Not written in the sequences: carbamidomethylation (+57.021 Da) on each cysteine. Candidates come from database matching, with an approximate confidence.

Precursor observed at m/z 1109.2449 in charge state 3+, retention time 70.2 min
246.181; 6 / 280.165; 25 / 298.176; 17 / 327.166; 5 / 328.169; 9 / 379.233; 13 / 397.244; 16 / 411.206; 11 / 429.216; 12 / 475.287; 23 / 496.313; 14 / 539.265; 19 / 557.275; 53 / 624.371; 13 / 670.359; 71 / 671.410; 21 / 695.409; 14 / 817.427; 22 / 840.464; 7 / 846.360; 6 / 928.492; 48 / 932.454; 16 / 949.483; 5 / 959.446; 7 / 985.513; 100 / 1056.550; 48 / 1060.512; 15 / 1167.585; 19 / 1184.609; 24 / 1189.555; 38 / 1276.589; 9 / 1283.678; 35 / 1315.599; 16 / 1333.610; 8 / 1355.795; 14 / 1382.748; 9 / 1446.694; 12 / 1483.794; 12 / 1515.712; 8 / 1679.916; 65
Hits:
1. (+26)-LGMTQIFDQESGISIPVTVVQAGPCPVTQVK (probable, 90%)
Intensity explained: 93% | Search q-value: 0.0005 | Stretches of unproven order: L1-M3, S14-I15, P16-V17, P24-C25, P26-V27, T28-Q29, V30-K31
Annotated peaks:
- y(2)+ +VK, 246.181
- y(4)+ +TQ, 475.287
- y(6)+ +PV, 671.410
- y(8)+ +PC, 928.492
- y(9)+ +G, 985.513
- y(10)+ +A, 1056.550
- y(11)+ +Q, 1184.609
- y(12)+ +V, 1283.678
- y(13)+ +V, 1382.748
- y(14)+ +T, 1483.794
- y(16)+ +PV, 1679.916
- y(16)++, 840.464
- b(3)+ +(+26)-LGM, 328.169
- b(4)+ +T, 429.216
- b(5)+ +Q, 557.275
- b(6)+ +I, 670.359
- b(7)+ +F, 817.427
- b(8)+ +D, 932.454
- b(9)+ +Q, 1060.512
- b(10)+ +E, 1189.555
- b(11)+ +S, 1276.589
- b(12)+ +G, 1333.610
- b(13)+ +I, 1446.694
- y(11)-NH3+, 1167.585
- b(4)-H2O+, 411.206
- b(5)-H2O+, 539.265
- b(12)-H2O+, 1315.599
- b(14)-H2O+, 1515.712
- internal SIP-H2O, 280.165
- internal SIP, 298.176
- internal SIPV, 397.244
- internal PVTVV, 496.313
- internal PVTVVQ, 624.371

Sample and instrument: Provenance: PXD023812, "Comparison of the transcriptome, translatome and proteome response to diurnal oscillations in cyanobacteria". The sample was obtained from Synechocystis sp. PCC 6803 substr. GT-I. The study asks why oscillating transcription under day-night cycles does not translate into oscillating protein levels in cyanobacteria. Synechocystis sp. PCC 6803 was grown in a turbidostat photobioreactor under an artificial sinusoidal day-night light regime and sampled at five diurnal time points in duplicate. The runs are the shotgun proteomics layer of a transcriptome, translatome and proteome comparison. Conditions of this sample: strain: PCC 6803 substrain GT-I; material: cells; medium: BG-11; setting: turbidostat photobioreactor, artificial day-night light regime, 7% CO2. The protein sample was treated with trypsin for digestion. For these measurements the instrument was Q Exactive HF and fragmentation was done by HCD.